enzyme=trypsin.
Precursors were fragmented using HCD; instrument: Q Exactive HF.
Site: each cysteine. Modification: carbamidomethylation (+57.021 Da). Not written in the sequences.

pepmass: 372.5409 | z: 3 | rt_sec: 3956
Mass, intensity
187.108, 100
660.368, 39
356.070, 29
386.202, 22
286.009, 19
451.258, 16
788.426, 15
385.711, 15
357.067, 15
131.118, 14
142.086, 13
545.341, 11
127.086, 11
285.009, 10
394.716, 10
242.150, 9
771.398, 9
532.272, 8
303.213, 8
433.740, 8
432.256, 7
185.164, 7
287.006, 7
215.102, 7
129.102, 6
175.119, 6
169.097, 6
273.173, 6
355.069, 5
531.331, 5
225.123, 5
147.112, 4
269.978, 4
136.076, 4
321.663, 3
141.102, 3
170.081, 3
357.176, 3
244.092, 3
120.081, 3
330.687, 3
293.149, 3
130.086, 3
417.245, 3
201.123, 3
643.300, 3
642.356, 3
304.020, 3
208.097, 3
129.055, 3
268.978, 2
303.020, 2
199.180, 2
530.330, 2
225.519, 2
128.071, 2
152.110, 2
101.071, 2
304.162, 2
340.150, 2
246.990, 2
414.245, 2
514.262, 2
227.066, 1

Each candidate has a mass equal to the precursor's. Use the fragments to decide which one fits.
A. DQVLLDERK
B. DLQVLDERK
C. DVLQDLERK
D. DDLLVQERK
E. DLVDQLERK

(C)

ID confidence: 99%
Assignments: immonium Q = 101.071, y1-H2O = 129.102, y1-NH3 = 130.086, y1 = 147.112, y2^2+ = 152.110, a2 = 187.108, b2 = 215.102, internal-LQ = 242.150, internal-QD = 244.092, y4^2+ = 273.173, y2 = 303.213, y5^2+ = 330.687, internal-LQD = 357.176, y6-H2O^2+ = 385.711, y6-NH3^2+ = 386.202, y6^2+ = 394.716, y3-H2O = 414.245, y3 = 432.256, y7^2+ = 451.258, internal-DLER = 514.262, y4 = 545.341, y5-H2O = 642.356, y5 = 660.368, y6-NH3 = 771.398, y6 = 788.426